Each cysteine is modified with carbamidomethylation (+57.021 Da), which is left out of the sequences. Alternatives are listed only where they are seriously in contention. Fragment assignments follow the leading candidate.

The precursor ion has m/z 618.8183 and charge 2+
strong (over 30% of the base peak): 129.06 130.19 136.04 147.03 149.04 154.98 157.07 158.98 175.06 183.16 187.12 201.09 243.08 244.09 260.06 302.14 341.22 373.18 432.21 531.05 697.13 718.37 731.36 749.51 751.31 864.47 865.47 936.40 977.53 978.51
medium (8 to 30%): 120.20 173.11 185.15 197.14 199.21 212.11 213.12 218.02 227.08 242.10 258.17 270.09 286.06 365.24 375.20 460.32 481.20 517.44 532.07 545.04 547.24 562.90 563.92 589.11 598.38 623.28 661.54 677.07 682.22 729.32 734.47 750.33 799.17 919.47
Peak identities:
- 120.20: immonium F
- 129.06: y1-H2O
- 147.03: y1
- 218.02: y2
- 242.10: b2-H2O
- 243.08: b2-NH3
- 260.06: b2
- 365.24: y3
- 373.18: b3
- 623.28: y5
- 751.31: y6
- 864.47: y7
- 977.53: y8
- 978.51: y8 M+1
ID: MQLLQEEFAK
ID confidence: almost certain
Chemical formula: C55H89N13O17S | Calculated monoisotopic mass: 1235.6220 Da | Share of listed intensity explained: 27% | Bond coverage: 7 of 9 | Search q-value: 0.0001 | Protein: Mycothiol S-conjugate amidase (mca, A0R2W9) | Residues the ladder does not order: M1-Q2

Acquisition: Organism(s): Mycolicibacterium smegmatis. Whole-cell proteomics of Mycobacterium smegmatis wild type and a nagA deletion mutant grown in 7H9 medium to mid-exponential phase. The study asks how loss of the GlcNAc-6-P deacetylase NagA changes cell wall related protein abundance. Proteolysis: trypsin. What were the spectra measured on? Orbitrap Fusion. Fragment tolerance: 0.5 m/z.